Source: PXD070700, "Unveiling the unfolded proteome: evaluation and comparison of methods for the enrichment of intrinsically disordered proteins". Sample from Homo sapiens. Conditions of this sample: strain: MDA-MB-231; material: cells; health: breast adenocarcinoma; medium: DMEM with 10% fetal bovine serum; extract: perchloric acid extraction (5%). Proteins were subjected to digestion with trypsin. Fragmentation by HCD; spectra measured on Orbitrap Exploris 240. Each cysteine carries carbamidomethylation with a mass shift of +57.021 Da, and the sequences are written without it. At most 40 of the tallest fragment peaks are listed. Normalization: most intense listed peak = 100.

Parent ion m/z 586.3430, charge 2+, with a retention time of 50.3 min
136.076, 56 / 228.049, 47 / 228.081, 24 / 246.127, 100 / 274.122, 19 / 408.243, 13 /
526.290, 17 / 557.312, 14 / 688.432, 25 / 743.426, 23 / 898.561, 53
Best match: CIPISDLILK (60%)
Labelled peaks: 246.127 a2, 274.122 b2, 526.290 int(PISDL), 688.432 y6, 898.561 y8